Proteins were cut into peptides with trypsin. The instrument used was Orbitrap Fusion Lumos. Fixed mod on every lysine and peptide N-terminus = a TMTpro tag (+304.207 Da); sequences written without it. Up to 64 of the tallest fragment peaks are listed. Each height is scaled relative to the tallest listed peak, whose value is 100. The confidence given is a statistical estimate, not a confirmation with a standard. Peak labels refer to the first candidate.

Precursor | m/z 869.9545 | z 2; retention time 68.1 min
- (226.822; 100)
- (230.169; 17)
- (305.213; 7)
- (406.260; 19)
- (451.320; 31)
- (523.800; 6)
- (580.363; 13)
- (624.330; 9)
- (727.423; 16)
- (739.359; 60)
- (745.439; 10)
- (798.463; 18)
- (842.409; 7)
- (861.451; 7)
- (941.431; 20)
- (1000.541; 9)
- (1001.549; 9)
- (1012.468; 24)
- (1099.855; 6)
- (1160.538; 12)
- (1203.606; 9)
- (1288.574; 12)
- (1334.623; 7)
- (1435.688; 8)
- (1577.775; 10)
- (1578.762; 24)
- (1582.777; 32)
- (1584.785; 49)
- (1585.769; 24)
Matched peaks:
  451.32 y(1) +K
  580.36 y(2) +E
  727.42 y(3) +F
  798.46 y(4) +A
  1000.54 y(6) +MA
  406.26 b(1) +T
  624.33 b(3) +MS
  739.36 b(4) +D
  941.43 b(6) +MA
  1012.47 b(7) +A
  1288.57 b(9) +FE
  305.21 tag ion
  1001.55 y(6) iso1
Candidate sequences:
- TMSDMAAFEK, 99%
Mass error: +1.0 ppm; Matched intensity: 43%; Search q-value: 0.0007; Measured neutral mass: 1737.894 Da; Specificity: one end was not made by the enzyme